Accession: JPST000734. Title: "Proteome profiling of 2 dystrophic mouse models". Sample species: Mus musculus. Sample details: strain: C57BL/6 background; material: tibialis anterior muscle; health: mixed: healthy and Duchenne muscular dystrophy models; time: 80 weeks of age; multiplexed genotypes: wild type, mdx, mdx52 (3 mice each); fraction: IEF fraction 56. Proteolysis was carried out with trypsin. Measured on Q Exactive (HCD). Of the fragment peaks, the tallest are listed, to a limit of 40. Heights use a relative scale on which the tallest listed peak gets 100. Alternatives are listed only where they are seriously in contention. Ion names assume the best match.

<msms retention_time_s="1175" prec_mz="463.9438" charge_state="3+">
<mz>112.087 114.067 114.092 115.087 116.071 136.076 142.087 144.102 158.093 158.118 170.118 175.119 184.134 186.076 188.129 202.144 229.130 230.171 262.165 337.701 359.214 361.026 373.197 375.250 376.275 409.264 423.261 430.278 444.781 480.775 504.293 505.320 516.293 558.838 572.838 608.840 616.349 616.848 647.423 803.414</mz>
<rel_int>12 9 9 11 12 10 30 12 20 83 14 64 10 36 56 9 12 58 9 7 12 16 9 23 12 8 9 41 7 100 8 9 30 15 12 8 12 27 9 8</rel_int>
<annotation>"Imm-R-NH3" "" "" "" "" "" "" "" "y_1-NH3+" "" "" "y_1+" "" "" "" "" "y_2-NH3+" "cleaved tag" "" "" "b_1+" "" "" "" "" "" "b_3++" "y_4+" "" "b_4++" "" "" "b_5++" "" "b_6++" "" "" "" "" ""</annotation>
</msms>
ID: (+229.16)-EK(+229.16)EDALAR (98%)
Modifications: a TMT 6/10/11-plex tag on the N-terminus and a TMT 6/10/11-plex tag on K2
Precursor error: +4.8 ppm
Share of listed intensity explained: 43%
Backbone bonds with an ion: 6 of 7
Protein's organism: Mus musculus
Measured neutral mass: 1388.810 Da
Order not shown by the fragments: K2-E3